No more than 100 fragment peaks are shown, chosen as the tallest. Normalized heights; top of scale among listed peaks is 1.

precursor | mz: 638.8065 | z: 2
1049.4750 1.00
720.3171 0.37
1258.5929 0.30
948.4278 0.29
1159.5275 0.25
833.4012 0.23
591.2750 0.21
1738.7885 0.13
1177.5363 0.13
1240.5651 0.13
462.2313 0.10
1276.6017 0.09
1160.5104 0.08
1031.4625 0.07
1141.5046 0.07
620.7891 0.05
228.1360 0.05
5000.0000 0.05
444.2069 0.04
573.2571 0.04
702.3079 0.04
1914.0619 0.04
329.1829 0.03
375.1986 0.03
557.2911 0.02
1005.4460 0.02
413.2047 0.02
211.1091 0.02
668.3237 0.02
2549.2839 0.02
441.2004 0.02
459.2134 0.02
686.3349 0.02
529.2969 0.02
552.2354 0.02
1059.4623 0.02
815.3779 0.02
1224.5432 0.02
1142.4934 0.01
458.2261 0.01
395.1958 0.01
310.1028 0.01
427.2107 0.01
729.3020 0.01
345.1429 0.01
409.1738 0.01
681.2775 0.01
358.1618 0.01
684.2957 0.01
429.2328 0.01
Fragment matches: y3 = 375.20; y4 = 462.23; y5 = 591.28; y6 = 720.32; y7 = 833.40; y8 = 948.43; y9 = 1049.48; y10 = 1177.54; b2 = 228.14; b3 = 329.18; b4 = 444.21; b5 = 557.29; b6 = 686.33; b7 = 815.38; y5-H2O = 573.26; y6-H2O = 702.31; y9-H2O = 1031.46; y10-H2O = 1159.53; y10-NH3 = 1160.51; b2-NH3 = 211.11; b6-H2O = 668.32; a5 = 529.30; precursor = 1276.60; QTD internal = 345.14; DLE internal = 358.16; QTDL internal = 458.23
Top hit: VQTDLEESAER
Probability: 99%
Formula: C51H85N15O23
Theoretical neutral mass: 1275.5943 Da
Mass error: +3.3 ppm
Backbone bonds with an ion: 8 of 10
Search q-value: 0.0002
Neutral mass: 1275.598 Da
Order not fixed by the main ion series: A9-R11

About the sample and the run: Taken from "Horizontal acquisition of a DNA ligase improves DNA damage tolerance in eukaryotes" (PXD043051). Sample from Adineta vaga. Recorded for this sample: material: whole animal soluble protein extract. The peptides result from digestion with trypsin. Instrument used: timsTOF Pro.